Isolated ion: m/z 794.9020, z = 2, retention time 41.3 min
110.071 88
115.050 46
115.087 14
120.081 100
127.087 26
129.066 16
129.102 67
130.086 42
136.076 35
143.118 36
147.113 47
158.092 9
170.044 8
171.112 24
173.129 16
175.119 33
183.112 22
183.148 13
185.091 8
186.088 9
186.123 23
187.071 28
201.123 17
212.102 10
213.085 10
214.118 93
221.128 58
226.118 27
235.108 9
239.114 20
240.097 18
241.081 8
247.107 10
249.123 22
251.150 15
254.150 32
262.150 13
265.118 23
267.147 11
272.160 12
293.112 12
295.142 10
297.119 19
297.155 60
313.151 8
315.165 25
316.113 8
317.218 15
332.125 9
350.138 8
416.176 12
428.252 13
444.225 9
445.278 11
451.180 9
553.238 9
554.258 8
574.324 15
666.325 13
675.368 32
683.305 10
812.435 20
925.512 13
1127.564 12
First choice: [Carbamyl]-AVTFSDLHTEQGIK
Confidence in the match: good
Not ruled out: none
PTMs: carbamylation on the N-terminus
Calculated monoisotopic mass: 1587.7893 Da
Matched intensity: 68%
Bonds covered: 11 of 13
Measured neutral mass: 1587.789 Da
Residues whose order the peaks leave open: S5-D6, G12-I13
Annotation:
120.081: Imm-F
214.118: b2
110.071: Imm-H
129.102: y1-H2O
297.155: b3-H2O
221.128: internal-TF-CO
147.113: y1
115.050: b1
130.086: y1-NH3
143.118: internal-GI-CO
675.368: y6
315.165: b3
171.112: internal-GI
186.123: a2
249.123: internal-TF
183.112: internal-VT-H2O
812.435: y7
239.114: internal-HT
201.123: internal-VT
173.129: internal-VT-CO
574.324: y5
317.218: y3
251.150: internal-LH
925.512: y8
428.252: y4-NH3
416.176: internal-TEQG
1127.564: y10
445.278: y4
158.092: internal-QG-CO
186.088: internal-QG
451.180: internal-TFSD
235.108: internal-FS
444.225: b4-H2O

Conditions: The peptides come from proteins digested with trypsin. Fragmentation was done with HCD.